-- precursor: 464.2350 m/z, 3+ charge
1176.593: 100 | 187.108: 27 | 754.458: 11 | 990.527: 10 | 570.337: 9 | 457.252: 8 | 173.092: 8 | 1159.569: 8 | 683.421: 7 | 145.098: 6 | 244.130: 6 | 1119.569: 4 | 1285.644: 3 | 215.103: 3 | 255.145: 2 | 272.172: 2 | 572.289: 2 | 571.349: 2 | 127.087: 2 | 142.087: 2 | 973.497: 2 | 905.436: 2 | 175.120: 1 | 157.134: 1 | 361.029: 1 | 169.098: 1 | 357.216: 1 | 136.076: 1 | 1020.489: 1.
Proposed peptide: DVGEYVRHYPR
How sure: 99%
Alternatives: -
Mods: none | Formula: C62H91N19O18 | Mass error: +3.0 ppm | Source protein: V-type proton ATPase subunit H (ATP6V1H, Q9UI12) | Location: 413-423 | Species: Homo sapiens | Precursor neutral mass: 1389.683 Da | Residues whose order the peaks leave open: D1-V2, Y5-Y9
Fragment annotation:
* 136.076 = immonium Y
* 175.120 = y1
* 187.108 = a2
* 215.103 = b2
* 244.130 = a3
* 255.145 = y2-NH3
* 272.172 = y2
* 973.497 = y7-NH3
* 990.527 = y7
* 1119.569 = y8
* 1159.569 = y9-NH3
* 1176.593 = y9

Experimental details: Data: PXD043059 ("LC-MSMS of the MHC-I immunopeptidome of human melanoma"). Sampled organism(s): Homo sapiens. Conditions of this sample: extract: MHC class I immunoprecipitated peptides. No protease step here; the peptides were measured undigested. Recorded on orbitrap.